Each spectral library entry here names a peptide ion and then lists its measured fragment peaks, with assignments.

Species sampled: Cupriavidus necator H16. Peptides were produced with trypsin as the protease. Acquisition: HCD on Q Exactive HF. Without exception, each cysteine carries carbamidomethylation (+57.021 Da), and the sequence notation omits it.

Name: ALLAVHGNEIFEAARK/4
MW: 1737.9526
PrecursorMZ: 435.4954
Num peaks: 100
120.081 603 immonium F
129.102 34 y1-H2O
136.076 85
143.118 40 internal AV-CO
147.113 38 y1
157.134 999 a2
166.061 12
171.113 25 internal AV
173.092 21 internal EA-CO
175.119 48
185.129 320 b2
195.088 30 internal HG
199.181 80 internal LL-CO
201.087 65 internal EA
207.113 29
209.140 13 internal VH-CO
209.680 99
223.148 40 y4++
227.176 37 internal LL
233.165 22
237.135 31 internal VH
246.156 31
249.123 60 internal FE-CO
272.124 62 internal EAA
277.118 48 internal FE
278.664 68 y5-H2O++
287.669 21 y5++
288.203 21
298.213 38 b3
301.114 27 internal GNE
303.214 12 y2
304.643 13
308.173 38 internal AVH
309.131 20 internal HGN
317.193 81
322.174 13
338.182 21
338.675 29
347.187 100
361.184 69
361.206 138 y6++
374.251 90 y3
385.255 12
394.724 27
395.217 44
403.729 107
404.690 35
419.189 22 internal FEAA
421.255 42 internal LAVH
424.554 81 y11+++
428.224 28 internal EAAR
438.173 80 internal HGNE
445.288 364 y4
446.235 90
457.577 50 y12+++
478.278 21
481.258 42 y13+++
498.338 24
518.951 101 y14+++
519.620 29
537.242 83
539.288 23 y9++
546.278 12
551.255 38
556.321 43 y5-H2O
557.315 23
560.343 13
563.277 22
567.798 72 y10++
572.281 25
572.782 25
574.331 526 y5
575.292 19
580.283 23
592.321 55
593.304 131
608.279 177
613.365 28
627.323 26 y11-H2O++
627.821 34 y11-NH3++
636.328 239 y11++
643.341 23
650.326 28
685.375 21
685.862 57 y12++
691.380 12
693.369 62
704.385 21
712.873 12 y13-NH3++
721.397 528 y6
721.883 70
722.362 106
760.435 22
806.451 43
834.444 223
905.484 38 b9
947.536 20
981.517 27
1077.568 20 y9
1134.588 55 y10
Probability correct: 99%

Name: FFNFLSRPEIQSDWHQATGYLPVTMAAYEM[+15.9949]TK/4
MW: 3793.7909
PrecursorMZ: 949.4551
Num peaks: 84
267.149 98 a2
280.165 302 internal PVT-H2O
295.144 44 b2
298.176 208 internal PVT
304.132 29 internal TMA
331.197 21 y3-CH4SO
395.195 78 y3
409.186 47 b3
429.216 24 internal PVTM
460.240 24 y4-CH4SO
500.252 33 internal PVTMA
506.226 17 y4-H2O
524.238 107 y4
531.235 17 y9++
556.254 20 b4
571.290 20 internal PVTMAA
597.294 19 y11-CH4SO++
620.290 63 y11-H2O++
623.303 69 y5-CH4SO
629.295 173 y11++
687.301 269 y5
694.339 105 y6-CH4SO
740.324 17 y6-H2O
758.338 418 y6
765.376 134 y7-CH4SO
771.376 23
799.719 31
811.365 16 y7-H2O
829.375 460 y7
844.371 27
864.905 17
879.095 18 b22+++
896.406 65
912.471 51 b7
921.451 21
935.446 31
939.455 19
945.801 24 b24+++
952.955 37 b15++
957.455 42
960.415 221 y8
961.972 21
984.472 24
995.548 32
996.545 37
997.460 128 y9-CH4SO
1003.487 16
1008.981 17
1016.986 128 b16++
1043.463 22
1052.007 36
1052.505 154 b17++
1061.463 433 y9
1066.008 35
1081.519 17
1094.023 34 b18-H2O++
1096.525 27
1103.028 74 b18++
1109.528 18
1122.538 106 b19-H2O++
1131.539 272 b19++
1138.567 25 b9
1160.531 83 y10
1190.561 21
1193.586 103 y11-CH4SO
1199.073 208
1204.066 33 b20-H2O++
1204.564 68 b20-NH3++
1213.071 716 b20++
1239.573 32 y11-H2O
1247.096 18
1251.655 23 b10
1255.616 108
1257.585 284 y11
1269.614 999 b21++
1318.640 21
1353.677 22
1367.674 85 b23++
1379.711 24 b11
1409.192 109 b24-H2O++
1418.198 29 b24++
1581.768 122 b13
1767.846 51 b14
1904.908 45 b15
Probability correct: 99%

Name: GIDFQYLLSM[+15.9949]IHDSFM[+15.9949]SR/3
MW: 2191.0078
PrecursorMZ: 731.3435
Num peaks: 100
165.102 136
171.113 588 b2
175.119 116 y1
183.149 40
199.181 69 internal LL-CO
201.123 51 internal LS
227.175 49 internal LL
229.118 72 internal ID
235.074 77 internal SM[+15.9949]
235.108 557 internal SF
245.165 39
247.108 44
249.160 158 internal YL-CO
259.108 45
262.151 72 y2
263.103 266 internal DF
264.134 103 internal QY-CO
273.159 41
276.134 292 internal FQ
277.155 233 internal YL
280.129 78
286.140 999 b3
292.129 114 internal QY
348.158 60 internal LSM[+15.9949]
373.149 46
387.202 58
388.186 154
390.239 38 internal YLL
391.161 338 internal DFQ
397.171 58
405.213 309 a4
409.185 61 y3
416.190 51 y7-CH4SO++
433.207 124 b4
439.198 86 internal FQY
448.187 208 y7++
461.243 50 internal LLSM[+15.9949]
501.270 46
504.733 61 y8++
546.251 105 y9-CH4SO++
554.224 167 internal DFQY
556.258 60 y4
557.767 61
561.269 58 b5
578.250 112 y9++
579.291 109 y5-CH4SO
581.266 44
589.766 340 y10-CH4SO++
614.309 56
621.766 496 y10++
643.286 284 y5
646.308 366 y11-CH4SO++
667.309 128
669.303 69 y11-H2O++
670.852 53
678.307 444 y11++
694.313 167 y6-CH4SO
702.850 407 y12-CH4SO++
724.328 63 b6
726.346 38
734.849 465 y12++
752.382 135
758.313 396 y6
775.375 40 b13++
780.388 64
784.382 543 y13-CH4SO++
807.377 47 y13-H2O++
807.893 73
816.381 598 y13++
831.374 321 y7-CH4SO
837.407 76 b7
839.405 128
839.900 286
848.411 112 y14-CH4SO++
871.403 73 y14-H2O++
871.901 197 y14-NH3++
872.401 240 y14-NH3++ 13C
880.413 109 y14++
895.372 624 y7
921.947 70 y15-CH4SO++
944.458 132 y8-CH4SO
947.458 44
953.946 70 y15++
970.956 44
979.459 163 y16-CH4SO++
1008.456 241 y8
1011.457 132 y16++
1027.494 44
1091.495 126 y9-CH4SO
1114.526 125
1126.647 42
1155.488 75 y9
1178.526 343 y10-CH4SO
1227.615 72
1242.522 226 y10
1291.610 190 y11-CH4SO
1355.610 119 y11
1404.691 63 y12-CH4SO
1468.693 57 y12
1567.770 40
Probability correct: 99%

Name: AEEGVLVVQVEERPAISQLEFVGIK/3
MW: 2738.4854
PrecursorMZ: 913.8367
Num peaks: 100
201.087 369 b2
213.160 45 internal VL
228.134 42 internal VQ
231.098 42 internal EE-CO
240.135 41
255.134 42
258.145 27
259.093 27 internal EE
260.197 36 y2
268.129 27 internal EGV-H2O
270.181 54 internal GVL
286.140 99 internal EGV
311.172 28 internal ISQ-H2O
316.114 31 internal EEG
317.218 173 y3
327.203 32 internal VVQ
329.182 25 internal ISQ
330.130 103 b3
339.167 39 internal QVE-H2O
344.109 28
353.219 26
357.178 43 internal QVE
369.177 39
369.249 31 internal GVLV
381.213 54
384.176 28
387.151 162 b4
397.172 67
399.224 58 internal EGVL
415.183 25 internal EEGV
416.287 57 y4
440.214 40
441.197 46
442.266 24 internal ISQL
452.250 32
458.225 214 a5
468.209 45 b5-H2O
470.261 24
480.281 35
486.220 185 b5
498.293 39
500.234 38
510.257 30
554.282 40
563.356 74 y5
571.309 58 a6
581.293 42 b6-H2O
585.290 34
599.303 163 b6
614.327 42
670.375 36 a7
692.400 33 y6
698.311 33
698.373 79 b7
729.429 43 y13++
740.395 27
741.392 30
793.949 85 y14++
797.443 30 b8
813.932 34
840.457 27
842.437 47
850.426 43
858.472 130 y15++
865.958 30
881.930 26
908.005 161 y16++
915.493 114
953.537 29
963.032 33 y17-H2O++
963.524 100 y17-NH3++
971.044 27
972.035 276 y17++
1020.578 63 y9
1021.569 822 y18++
1045.578 25
1046.527 26
1071.103 730 y19++
1096.057 37
1119.136 27 y20-NH3++
1121.635 37
1127.645 999 y20++
1133.623 82
1177.180 94 y21++
1197.657 46
1198.154 90
1205.689 238 y22++
1231.680 44
1257.514 33
1261.709 36 y23-NH3++
1270.213 162 y23++
1301.752 68 y12
1368.785 26
1380.712 25
1413.608 43
1598.688 29
1626.847 27
1691.938 26
1725.927 38
1938.073 28
Probability correct: 99%

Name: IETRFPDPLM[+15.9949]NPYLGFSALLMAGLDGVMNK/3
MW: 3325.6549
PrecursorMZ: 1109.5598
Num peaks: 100
233.128 230 internal PY-CO
243.134 70 b2
261.123 200 internal PY
261.156 267 y2
262.085 71 internal M[+15.9949]N
358.179 64 internal PLM[+15.9949]
374.208 121 internal PYL
375.168 155 y3-NH3
392.196 434 y3
431.228 75 internal PYLG
472.223 91 internal PLM[+15.9949]N
476.250 73
488.250 60 internal NPYL
491.264 61 y4
500.282 102 b4
548.286 503 y5
550.304 58
589.335 70
608.804 75 b10++
617.302 92
644.305 61
647.354 146 b5
657.826 90
663.312 264 y6
665.826 158 b11++
684.301 60 internal PDPLM[+15.9949]N
706.853 63
714.352 104 b12++
746.345 78
773.376 56
773.881 75
776.399 152 y7
781.885 71
787.879 90
795.885 190 b13++
833.418 999 y8
844.423 58
845.424 68
849.431 95
852.425 151 b14++
859.431 785 b7
872.936 67
880.939 114 b15++
904.455 803 y9
920.449 72
937.009 55
946.469 53
954.471 107 b16++
960.471 52
968.466 71
969.469 79
987.489 73
988.984 53 b17-H2O++
989.486 103 b17-H2O++ 13C
997.988 59 b17++
1016.502 63
1017.497 81
1024.500 103 b18-H2O++
1025.000 148 b18-NH3++
1033.505 137 b18++
1035.496 827 y10
1041.574 56 a9
1051.488 185
1069.568 230 b9
1073.536 55
1081.549 71
1082.045 113
1088.513 60
1090.047 122 b19++
1100.573 63
1146.586 70 b20++
1148.580 602 y11
1164.577 175
1200.609 157
1212.613 60
1216.604 242 b10
1261.666 303 y12
1266.646 63 b11-CH4SO
1277.661 97
1314.650 283
1330.646 390 b11
1332.691 280 y13
1348.697 80
1419.733 313 y14
1435.730 104
1461.702 56
1566.799 113 y15
1574.768 79
1575.792 97
1590.765 136 b13
1623.823 463 y16
1639.824 149
1640.822 172
1687.842 82
1703.847 131 b14
1736.910 120 y17
1760.866 58 b15
1872.001 77
1873.003 154
1997.013 59 y19
Probability correct: 99%